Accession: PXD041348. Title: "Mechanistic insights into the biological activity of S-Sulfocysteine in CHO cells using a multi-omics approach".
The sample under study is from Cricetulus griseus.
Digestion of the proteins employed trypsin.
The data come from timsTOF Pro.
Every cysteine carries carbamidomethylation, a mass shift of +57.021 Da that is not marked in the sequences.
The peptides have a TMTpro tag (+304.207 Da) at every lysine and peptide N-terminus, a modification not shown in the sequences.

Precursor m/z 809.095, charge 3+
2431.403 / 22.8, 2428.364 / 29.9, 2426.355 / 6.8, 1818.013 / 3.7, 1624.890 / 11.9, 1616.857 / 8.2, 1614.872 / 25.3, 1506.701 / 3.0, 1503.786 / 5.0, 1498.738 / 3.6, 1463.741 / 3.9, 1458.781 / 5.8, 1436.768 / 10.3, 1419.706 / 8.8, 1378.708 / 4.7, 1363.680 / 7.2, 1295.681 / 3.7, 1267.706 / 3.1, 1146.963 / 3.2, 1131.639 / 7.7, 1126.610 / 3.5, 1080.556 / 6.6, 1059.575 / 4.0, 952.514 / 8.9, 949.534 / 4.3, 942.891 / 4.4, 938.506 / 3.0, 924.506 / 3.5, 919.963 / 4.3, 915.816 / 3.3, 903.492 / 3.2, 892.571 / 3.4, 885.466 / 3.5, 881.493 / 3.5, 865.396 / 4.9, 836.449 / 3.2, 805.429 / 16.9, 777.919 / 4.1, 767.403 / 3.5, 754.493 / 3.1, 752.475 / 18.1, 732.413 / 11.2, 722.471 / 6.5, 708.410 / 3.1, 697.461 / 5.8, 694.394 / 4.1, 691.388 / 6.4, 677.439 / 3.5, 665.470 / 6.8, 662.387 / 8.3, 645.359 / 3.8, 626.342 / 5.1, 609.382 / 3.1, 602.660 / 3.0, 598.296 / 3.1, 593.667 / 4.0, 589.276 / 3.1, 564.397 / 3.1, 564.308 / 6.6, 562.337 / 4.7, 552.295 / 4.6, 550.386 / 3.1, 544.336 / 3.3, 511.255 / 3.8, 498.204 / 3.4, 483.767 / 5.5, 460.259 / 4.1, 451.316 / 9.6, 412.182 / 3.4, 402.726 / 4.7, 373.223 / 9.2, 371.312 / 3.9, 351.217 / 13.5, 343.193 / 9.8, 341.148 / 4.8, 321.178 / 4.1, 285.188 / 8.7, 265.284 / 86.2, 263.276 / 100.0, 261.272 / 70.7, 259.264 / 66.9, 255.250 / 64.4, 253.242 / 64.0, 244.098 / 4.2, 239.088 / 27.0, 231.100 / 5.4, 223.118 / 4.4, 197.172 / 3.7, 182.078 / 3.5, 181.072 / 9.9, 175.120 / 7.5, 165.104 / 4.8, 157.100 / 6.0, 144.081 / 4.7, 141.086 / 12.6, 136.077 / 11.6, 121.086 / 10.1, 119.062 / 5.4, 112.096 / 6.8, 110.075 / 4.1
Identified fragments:
mz,ion
451.316,y1
564.397,y2
752.475,y4
562.337,b3
805.429,b5
952.514,b6
1080.556,b7
544.336,b3-H2O
1363.680,b10-H2O
924.506,a6
136.077,immonium Y
Possible identities:
1. VGTQDFQDVSYESTLK, probability 90%
PTMs: only the fixed ones; Elemental formula: C95[13C]14H171N21[15N]4O36; Monoisotopic mass: 2424.2670 Da; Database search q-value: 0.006